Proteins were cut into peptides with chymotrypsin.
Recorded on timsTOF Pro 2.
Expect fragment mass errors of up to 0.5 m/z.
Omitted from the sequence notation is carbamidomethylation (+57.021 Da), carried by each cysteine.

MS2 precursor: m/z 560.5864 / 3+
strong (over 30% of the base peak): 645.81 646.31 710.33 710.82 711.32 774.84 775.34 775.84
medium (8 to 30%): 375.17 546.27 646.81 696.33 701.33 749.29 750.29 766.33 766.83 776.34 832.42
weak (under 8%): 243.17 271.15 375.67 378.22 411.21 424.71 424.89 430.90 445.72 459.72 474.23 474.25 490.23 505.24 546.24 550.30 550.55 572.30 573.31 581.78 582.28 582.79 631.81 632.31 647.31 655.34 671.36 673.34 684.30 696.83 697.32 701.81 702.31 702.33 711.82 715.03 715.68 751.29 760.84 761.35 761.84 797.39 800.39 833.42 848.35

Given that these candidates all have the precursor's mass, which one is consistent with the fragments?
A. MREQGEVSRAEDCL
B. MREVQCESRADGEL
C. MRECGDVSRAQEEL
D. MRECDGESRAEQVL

Candidate C. Count of matched b and y ions: 4 for A, 5 for B, 12 for C and 6 for D.

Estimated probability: 99%
Fragment annotation:
832.42,y7
749.29,b6
375.17,b6++
848.35,b7
546.27,b9++
645.81,b11++
710.33,b12++
701.33,b12-H2O++
774.84,y13++ or b13++
750.29,b6 isotope